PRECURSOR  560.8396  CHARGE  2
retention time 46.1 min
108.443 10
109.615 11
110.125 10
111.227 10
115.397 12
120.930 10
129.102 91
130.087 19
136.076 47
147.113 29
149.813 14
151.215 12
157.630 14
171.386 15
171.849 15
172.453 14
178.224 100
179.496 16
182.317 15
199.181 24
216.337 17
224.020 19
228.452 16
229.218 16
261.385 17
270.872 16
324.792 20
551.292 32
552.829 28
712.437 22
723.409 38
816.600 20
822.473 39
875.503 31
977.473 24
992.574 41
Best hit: KGLVLSNYVK
Probability: 99%
Molecular formula: C52H89N13O14
Monoisotopic mass: 1119.6652 Da
Error: -0.5 ppm
Backbone bonds with an ion: 6 of 9
Species: Plasmodium berghei
Order not fixed by the main ion series: G2-L3, L5-N7
Fragment annotation: 129.102 -> y1-H2O, 136.076 -> imm Y, 992.574 -> y9, 822.473 -> y7, 723.409 -> y6, 875.503 -> b8, 147.113 -> y1, 712.437 -> b7, 130.087 -> y1-NH3

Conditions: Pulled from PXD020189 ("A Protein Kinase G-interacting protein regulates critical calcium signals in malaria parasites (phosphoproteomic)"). Organism(s): Plasmodium berghei ANKA. Sample conditions: strain: ANKA. The peptides come from proteins digested with trypsin. Tandem mass spectra were obtained on Orbitrap Fusion Lumos.